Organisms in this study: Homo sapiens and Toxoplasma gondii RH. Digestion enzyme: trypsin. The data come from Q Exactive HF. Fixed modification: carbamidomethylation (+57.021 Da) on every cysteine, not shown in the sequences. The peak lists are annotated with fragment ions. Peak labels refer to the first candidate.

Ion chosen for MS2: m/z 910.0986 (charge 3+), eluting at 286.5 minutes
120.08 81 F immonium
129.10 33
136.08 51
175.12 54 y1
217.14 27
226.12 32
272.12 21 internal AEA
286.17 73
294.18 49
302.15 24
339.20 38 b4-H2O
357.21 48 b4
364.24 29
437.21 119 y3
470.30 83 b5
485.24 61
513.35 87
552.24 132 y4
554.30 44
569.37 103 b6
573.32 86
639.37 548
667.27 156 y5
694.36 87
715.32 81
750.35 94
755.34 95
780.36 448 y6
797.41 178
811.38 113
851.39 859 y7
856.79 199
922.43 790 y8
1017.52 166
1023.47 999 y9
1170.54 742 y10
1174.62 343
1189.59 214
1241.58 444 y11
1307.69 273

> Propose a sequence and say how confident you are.
1. LATALVAAM[Oxidation]QEGDAEAFTAALDDFDR	99%

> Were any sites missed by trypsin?
Missed sites: 0.

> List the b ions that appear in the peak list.
b4, b5 and b6.

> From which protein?
Alpha-soluble NSF attachment protein, putative (BN1205_071080, B9PQH9, Toxoplasma gondii), residues 264 to 289.